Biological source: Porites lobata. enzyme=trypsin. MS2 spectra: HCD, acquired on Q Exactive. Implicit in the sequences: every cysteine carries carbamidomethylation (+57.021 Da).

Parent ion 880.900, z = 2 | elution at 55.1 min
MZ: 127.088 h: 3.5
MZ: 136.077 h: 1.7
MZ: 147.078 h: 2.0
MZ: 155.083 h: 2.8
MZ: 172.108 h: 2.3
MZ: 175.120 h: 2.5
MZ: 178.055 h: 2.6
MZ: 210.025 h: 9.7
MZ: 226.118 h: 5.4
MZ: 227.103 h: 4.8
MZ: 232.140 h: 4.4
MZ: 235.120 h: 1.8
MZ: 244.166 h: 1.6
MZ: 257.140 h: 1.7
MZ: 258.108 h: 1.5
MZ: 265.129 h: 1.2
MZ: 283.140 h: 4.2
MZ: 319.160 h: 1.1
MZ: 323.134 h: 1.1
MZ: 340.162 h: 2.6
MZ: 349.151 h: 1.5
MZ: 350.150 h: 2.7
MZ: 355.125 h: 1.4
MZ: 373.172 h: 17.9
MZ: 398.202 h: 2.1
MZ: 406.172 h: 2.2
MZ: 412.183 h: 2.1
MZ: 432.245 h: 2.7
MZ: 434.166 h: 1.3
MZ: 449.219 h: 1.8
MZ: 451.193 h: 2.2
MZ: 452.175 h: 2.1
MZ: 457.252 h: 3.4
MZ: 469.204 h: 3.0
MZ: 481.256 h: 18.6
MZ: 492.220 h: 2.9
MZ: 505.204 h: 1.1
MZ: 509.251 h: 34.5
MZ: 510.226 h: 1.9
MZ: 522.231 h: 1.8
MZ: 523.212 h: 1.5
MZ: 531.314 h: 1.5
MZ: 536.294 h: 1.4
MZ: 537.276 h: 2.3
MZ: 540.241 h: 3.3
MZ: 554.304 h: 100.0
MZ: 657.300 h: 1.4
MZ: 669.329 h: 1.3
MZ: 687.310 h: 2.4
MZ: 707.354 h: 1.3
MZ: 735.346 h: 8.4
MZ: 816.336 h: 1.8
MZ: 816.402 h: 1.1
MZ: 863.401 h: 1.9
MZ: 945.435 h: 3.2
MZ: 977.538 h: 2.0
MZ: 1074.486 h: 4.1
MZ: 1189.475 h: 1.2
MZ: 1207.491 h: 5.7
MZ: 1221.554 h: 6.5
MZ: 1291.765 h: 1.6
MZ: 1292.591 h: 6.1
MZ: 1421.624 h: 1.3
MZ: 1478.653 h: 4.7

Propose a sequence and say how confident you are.
GPQGEAFEEFDPPQGR - 0.99

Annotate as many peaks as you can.
a2	127.088
b2	155.083
y1	175.120
PQ internal	226.118
y2	232.140
GEA internal	258.108
b3-18	265.129
b3	283.140
b4-17	323.134
b4	340.162
PQGE internal	412.183
b5-18	451.193
b5-17	452.175
y4	457.252
b5	469.204
b6-18	522.231
b6-17	523.212
y5-17	537.276
b6	540.241
y5	554.304
y6	669.329
b7	687.310
y7	816.402
y8	945.435
y9	1074.486
b11-18	1189.475
b11	1207.491
y10	1221.554
y11	1292.591
y12	1421.624
y13	1478.653

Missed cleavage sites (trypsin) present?
None.

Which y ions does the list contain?
y1, y2, y4, y5, y6, y7, y8, y9, y10, y11, y12 and y13.